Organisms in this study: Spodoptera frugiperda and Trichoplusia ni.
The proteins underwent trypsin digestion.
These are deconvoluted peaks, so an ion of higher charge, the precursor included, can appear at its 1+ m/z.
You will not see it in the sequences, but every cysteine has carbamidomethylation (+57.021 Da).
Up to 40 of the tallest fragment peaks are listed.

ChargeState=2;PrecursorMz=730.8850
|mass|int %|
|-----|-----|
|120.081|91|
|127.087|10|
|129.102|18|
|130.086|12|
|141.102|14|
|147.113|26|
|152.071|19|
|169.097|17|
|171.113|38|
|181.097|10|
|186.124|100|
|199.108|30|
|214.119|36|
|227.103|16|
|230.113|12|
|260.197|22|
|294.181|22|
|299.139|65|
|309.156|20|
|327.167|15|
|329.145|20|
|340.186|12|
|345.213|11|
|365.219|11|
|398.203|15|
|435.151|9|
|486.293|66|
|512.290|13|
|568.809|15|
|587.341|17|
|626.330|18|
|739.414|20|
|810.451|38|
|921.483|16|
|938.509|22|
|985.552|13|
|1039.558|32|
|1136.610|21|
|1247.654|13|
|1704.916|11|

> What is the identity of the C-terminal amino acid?
Lysine (K).

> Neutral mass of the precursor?
Take the m/z, subtract 1.00728, multiply what remains by 2, and you get 1459.755 Da.

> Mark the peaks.
147.113,y1+
260.197,y2+
486.293,y4+
587.341,y5+
985.552,y9+
1247.654,y11+
214.119,b2+
329.145,b3+
129.102,y1-H2O+
130.086,y1-NH3+
186.124,a2+
171.113,internal TP-CO
181.097,internal TP-H2O
199.108,internal TP
227.103,internal PE
340.186,internal PEI
435.151,internal DFGD
120.081,immonium F

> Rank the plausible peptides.
NVDFGDILTPEIK
Chance of being right: 99%